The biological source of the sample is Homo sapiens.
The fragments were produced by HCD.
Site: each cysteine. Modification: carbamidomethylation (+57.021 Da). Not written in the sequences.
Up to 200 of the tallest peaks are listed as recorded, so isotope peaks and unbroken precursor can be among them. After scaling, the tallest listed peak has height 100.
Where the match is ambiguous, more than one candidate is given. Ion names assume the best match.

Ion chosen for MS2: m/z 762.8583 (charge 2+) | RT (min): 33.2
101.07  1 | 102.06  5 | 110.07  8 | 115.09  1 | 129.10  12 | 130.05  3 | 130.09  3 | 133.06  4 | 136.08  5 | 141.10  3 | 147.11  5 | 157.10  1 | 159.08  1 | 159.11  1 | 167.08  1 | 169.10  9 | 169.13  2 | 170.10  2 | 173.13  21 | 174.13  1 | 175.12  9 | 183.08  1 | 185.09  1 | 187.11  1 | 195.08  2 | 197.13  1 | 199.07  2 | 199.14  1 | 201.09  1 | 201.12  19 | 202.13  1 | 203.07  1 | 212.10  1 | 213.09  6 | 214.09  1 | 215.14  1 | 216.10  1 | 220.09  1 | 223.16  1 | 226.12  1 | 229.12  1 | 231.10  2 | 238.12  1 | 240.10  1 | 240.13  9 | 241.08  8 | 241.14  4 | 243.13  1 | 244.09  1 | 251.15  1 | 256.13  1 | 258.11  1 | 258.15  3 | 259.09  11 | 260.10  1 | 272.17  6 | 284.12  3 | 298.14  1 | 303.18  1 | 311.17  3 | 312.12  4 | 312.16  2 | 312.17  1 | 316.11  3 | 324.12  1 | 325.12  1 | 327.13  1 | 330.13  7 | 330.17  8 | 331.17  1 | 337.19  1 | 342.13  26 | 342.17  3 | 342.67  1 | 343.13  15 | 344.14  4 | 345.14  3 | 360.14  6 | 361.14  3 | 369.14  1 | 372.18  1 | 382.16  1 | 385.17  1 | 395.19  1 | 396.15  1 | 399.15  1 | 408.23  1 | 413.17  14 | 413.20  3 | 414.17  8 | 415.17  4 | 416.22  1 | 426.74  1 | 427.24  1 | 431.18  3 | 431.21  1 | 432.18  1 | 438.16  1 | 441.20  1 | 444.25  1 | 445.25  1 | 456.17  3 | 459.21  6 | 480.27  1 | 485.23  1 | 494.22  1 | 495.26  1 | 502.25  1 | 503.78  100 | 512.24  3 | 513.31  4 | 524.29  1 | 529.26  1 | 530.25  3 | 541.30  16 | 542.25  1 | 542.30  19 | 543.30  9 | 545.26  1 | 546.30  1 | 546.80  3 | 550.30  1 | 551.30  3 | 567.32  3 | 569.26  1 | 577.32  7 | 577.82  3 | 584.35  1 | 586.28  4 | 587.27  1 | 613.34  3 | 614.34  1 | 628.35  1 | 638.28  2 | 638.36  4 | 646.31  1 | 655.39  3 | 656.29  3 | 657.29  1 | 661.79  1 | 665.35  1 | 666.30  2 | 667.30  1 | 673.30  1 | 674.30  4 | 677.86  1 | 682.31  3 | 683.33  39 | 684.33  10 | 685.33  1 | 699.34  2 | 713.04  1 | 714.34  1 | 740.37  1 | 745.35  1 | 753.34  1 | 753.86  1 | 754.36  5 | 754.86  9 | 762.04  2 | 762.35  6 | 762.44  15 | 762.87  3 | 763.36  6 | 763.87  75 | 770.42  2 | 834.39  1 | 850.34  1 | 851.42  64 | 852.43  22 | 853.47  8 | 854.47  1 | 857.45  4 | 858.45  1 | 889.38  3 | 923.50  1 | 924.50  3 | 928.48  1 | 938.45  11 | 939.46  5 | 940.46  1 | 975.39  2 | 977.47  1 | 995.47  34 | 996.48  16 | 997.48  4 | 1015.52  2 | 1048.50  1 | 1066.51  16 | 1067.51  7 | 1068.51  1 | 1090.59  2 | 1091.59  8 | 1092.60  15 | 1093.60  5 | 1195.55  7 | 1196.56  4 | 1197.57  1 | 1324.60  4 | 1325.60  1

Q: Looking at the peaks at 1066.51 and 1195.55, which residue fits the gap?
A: The two peaks differ by 129.04; this matches glutamate (E), residue mass 129.04.

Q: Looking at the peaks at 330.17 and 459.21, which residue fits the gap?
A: Measured gap 129.04 versus residue mass 129.04: a match to glutamate (E).

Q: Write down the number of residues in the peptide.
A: The peptide has 15 residues.

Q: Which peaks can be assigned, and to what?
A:
m/z 175.12: y1 +R
m/z 272.17: y2 +P
m/z 529.26: y4 +PC
m/z 586.28: y5 +G
m/z 683.33: y6 +P
m/z 754.36: y7 +A
m/z 851.42: y8 +P
m/z 938.45: y9 +S
m/z 995.47: y10 +G
m/z 1066.51: y11 +A
m/z 1195.55: y12 +E
m/z 1324.60: y13 +E
m/z 201.12: b2 +SL
m/z 330.17: b3 +E
m/z 459.21: b4 +E
m/z 530.25: b5 +A
m/z 587.27: b6 +G
m/z 674.30: b7 +S
m/z 666.30: y6-NH3
m/z 834.39: y8-NH3
m/z 977.47: y10-H2O
m/z 1048.50: y11-H2O
m/z 312.16: b3-H2O
m/z 441.20: b4-H2O
m/z 512.24: b5-H2O
m/z 569.26: b6-H2O
m/z 656.29: b7-H2O
m/z 753.34: b8-H2O
m/z 173.13: a2
m/z 431.21: a4
m/z 502.25: a5
m/z 646.31: a7
m/z 753.86: prec-H2O^2
m/z 216.10: internal AGS
m/z 226.12: internal APG
m/z 238.12: internal SPA-H2O
m/z 240.10: internal EAG-H2O
m/z 256.13: internal SPA
m/z 258.11: internal EAG
m/z 312.12: internal EEA-H2O
m/z 330.13: internal EEA
m/z 345.14: internal EAGS
m/z 372.18: internal LEE
m/z 102.06: E immonium
m/z 174.13: a2 isotope
m/z 202.13: b2 isotope
m/z 331.17: b3 isotope
m/z 657.29: b7-H2O isotope
m/z 667.30: y6-NH3 isotope
m/z 684.33: y6 isotope
m/z 852.43: y8 isotope
m/z 939.46: y9 isotope
m/z 940.46: y9 2nd isotope
m/z 996.48: y10 isotope
m/z 997.48: y10 2nd isotope
m/z 1067.51: y11 isotope
m/z 1068.51: y11 2nd isotope
m/z 1196.56: y12 isotope
m/z 1197.57: y12 2nd isotope
m/z 1325.60: y13 isotope

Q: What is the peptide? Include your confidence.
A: SLEEAGSPAPGPCPR, probability 0.99

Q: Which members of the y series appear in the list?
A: y1, y2, y4, y5, y6, y7, y8, y9, y10, y11, y12 and y13.

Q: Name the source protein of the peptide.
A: Kelch domain-containing protein 4 (KLHDC4, Q8TBB5), residues 418 to 432.

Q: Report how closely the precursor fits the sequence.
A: m/z (calc) = 762.8592; error = -1.2 ppm.

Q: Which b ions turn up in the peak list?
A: b2, b3, b4, b5, b6 and b7.